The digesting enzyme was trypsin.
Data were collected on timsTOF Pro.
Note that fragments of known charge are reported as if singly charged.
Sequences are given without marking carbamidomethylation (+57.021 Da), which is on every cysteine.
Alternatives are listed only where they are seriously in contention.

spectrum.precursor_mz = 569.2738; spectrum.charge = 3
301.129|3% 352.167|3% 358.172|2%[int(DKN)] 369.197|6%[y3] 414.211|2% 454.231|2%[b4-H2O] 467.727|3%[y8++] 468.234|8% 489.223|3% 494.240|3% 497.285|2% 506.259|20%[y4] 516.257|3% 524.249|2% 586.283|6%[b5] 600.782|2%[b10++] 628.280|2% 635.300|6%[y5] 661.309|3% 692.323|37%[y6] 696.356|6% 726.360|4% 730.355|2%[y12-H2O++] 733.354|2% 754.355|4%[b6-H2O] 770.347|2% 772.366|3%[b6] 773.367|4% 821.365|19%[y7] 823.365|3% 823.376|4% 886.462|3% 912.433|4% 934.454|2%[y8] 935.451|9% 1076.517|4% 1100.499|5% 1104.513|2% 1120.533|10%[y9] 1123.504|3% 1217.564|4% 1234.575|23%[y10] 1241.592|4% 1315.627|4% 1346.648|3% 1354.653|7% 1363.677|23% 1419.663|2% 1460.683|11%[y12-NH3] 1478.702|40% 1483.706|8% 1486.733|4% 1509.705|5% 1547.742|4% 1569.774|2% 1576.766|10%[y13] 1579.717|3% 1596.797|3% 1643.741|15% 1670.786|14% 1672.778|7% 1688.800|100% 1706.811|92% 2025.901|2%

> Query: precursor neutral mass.
With 1.00728 as the proton mass, (m/z − 1.00728) × 3 = 1704.800 Da.

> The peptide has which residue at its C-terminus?
Arginine (R).

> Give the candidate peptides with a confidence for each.
EVDKNWLEGEHHGR
Confidence in the match: firm, 99%
Other contenders: none